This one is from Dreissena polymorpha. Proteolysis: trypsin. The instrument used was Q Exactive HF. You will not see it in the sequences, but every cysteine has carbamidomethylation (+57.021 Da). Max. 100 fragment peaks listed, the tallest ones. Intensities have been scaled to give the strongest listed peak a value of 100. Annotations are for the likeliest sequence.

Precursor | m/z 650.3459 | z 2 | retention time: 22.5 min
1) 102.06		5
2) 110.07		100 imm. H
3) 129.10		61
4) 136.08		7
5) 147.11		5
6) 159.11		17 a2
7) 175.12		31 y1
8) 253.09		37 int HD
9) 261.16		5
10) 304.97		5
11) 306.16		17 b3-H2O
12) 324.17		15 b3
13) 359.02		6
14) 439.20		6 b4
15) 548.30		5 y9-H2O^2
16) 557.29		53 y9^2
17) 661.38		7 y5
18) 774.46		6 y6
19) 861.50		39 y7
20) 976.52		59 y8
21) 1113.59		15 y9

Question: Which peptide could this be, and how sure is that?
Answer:
1. SVHDSLCVVKR, probability 0.99

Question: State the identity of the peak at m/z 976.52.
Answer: For m/z 976.52, the assignment is y8: the last 8 residues (DSLCVVKR), charge 1+.

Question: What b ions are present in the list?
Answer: b3 and b4.

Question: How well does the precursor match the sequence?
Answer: Compared with the calculated m/z (650.3455), the error amounts to +0.6 ppm.

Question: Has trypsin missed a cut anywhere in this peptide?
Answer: 1, on the C-terminal side of K10.